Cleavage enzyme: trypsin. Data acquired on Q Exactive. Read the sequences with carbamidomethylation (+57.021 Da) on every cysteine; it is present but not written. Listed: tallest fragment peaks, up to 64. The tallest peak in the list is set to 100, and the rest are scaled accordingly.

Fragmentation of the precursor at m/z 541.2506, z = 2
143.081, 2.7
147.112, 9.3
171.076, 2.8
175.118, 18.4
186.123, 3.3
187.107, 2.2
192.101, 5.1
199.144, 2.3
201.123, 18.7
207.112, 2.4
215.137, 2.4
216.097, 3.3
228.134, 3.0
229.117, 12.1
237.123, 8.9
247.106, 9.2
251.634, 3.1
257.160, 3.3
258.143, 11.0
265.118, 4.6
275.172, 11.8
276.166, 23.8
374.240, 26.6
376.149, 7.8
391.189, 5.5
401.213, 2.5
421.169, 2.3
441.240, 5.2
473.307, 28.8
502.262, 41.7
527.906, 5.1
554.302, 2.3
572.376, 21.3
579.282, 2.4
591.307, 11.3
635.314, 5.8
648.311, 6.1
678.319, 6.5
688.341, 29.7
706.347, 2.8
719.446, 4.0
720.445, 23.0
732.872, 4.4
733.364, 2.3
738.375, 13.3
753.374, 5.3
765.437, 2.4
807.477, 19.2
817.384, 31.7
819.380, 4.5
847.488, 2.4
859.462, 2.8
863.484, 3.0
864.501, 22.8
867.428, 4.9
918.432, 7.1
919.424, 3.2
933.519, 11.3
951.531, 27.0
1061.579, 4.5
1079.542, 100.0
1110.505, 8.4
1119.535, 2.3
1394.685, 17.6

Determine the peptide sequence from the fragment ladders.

A precursor at m/z 541.2506 with charge 2+ means a neutral mass of 1080.487 Da.

y ladder (C-terminus first), start = water + proton (19.018):
y1 175.118: +156.100 = R
y 502.262: +327.144 = residues not identified by this step
y 688.341: +186.079 = W
y 817.384: +129.043 = E
y 918.432: +101.048 = T
Gap between the last y ion and the whole peptide (MH+): 163.06 = Y

What the steps support is YTEW[327.144]R; they leave the rest open.

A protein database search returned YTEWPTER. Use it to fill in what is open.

327.144 = PTE (calculated 327.143)
Total: 1080.488 Da calculated, 1080.487 Da from the precursor.

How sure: near certain
Labelled peaks: {"y1": 175.12, "y4": 502.26, "y4++": 251.63, "y5": 688.34, "y6": 817.38, "y7": 918.43, "b2": 265.12, "b2-H2O": 247.11, "b3-H2O": 376.15, "a2": 237.12}